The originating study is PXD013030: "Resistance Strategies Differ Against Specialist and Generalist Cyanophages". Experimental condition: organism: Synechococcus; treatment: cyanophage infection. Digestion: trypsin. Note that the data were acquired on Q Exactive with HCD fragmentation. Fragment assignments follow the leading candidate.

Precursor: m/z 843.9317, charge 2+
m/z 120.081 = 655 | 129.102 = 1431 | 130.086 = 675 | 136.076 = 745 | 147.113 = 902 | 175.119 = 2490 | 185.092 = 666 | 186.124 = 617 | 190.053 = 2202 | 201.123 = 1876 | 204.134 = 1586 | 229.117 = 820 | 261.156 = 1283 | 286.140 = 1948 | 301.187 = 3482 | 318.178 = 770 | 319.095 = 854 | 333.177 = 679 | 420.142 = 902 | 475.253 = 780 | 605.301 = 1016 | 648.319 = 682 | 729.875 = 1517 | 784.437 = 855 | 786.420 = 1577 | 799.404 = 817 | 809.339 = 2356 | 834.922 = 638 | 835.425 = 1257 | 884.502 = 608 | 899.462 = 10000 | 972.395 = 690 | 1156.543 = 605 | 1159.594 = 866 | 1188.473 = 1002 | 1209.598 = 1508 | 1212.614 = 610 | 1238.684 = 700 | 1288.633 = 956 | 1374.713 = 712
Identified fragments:
| m/z | ion |
|---|---|
| 147.11 | y1 +K |
| 333.18 | y2 +E(+57.02) |
| 475.25 | y4 +AA |
| 1159.59 | y10 |
| 1288.63 | y11 +E |
| 729.88 | y13++ +GL |
| 786.42 | y14++ +L |
| 229.12 | b2 +DL |
| 286.14 | b3 +G |
| 1212.61 | b11 |
| 129.10 | y1-H2O |
| 130.09 | y1-NH3 |
| 201.12 | a2 |
| 834.92 | precursor-H2O++ |
| 835.43 | precursor-NH3++ |
Ranked matches:
- DLGLENKDVLDAAE(+57.02)K (prob. 0.70)
Precursor neutral mass: 1685.849 Da